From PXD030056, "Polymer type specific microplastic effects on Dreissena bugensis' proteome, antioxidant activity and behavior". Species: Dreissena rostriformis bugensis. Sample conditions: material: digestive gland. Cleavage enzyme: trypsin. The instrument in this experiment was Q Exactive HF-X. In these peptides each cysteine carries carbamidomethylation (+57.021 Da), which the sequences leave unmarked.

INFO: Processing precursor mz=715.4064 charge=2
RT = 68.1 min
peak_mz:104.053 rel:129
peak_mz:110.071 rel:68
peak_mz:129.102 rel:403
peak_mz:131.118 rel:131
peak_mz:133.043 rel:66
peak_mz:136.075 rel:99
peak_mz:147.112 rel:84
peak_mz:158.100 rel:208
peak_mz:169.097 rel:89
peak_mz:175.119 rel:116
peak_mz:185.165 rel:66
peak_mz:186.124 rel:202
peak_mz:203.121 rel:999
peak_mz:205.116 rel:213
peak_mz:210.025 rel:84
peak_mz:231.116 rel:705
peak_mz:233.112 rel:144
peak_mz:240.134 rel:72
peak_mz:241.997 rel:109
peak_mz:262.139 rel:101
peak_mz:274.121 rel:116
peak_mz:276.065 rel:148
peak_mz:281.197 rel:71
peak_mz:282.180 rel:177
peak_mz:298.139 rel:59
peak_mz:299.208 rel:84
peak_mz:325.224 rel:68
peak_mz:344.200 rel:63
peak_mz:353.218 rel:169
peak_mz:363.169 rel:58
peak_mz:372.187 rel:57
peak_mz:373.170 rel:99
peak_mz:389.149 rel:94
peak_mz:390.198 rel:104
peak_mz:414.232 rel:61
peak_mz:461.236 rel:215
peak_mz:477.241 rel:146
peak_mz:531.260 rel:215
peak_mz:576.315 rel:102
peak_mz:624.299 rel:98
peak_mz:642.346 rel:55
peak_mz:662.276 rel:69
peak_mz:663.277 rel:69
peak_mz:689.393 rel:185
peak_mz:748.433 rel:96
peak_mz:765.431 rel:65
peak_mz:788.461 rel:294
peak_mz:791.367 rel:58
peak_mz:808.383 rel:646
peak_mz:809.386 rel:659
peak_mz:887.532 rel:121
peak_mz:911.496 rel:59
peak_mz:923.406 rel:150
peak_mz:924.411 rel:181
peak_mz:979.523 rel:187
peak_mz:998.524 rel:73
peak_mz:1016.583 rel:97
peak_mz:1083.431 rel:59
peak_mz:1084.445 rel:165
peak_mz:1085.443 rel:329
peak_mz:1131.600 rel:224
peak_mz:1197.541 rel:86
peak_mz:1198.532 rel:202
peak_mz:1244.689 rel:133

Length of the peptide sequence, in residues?
Residues: 14.

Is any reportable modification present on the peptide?
Yes, this peptide has deamidation on N4.

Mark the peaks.
y1 +R (175.119), y5 (477.241), y6 +V (576.315), y7 +L (689.393), y8 +V (788.461), y10 +DI (1016.583), y11 +N[Deamidated] (1131.600), y12 +I (1244.689), b2 +GK (186.124), b3 +I (299.208), b4 +N[Deamidated] (414.232), b6 +DI (642.346), b2-NH3 (169.097), b3-H2O (281.197), b3-NH3 (282.180)

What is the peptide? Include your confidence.
GKIN[Deamidated]DIVLVGGSTR, probability 99%

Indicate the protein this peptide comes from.
Heat shock protein 70 (DPMN_108424, A0A9D4K8H8, Dreissena polymorpha), residues 327 to 340 (other genes whose proteins hold it: 1).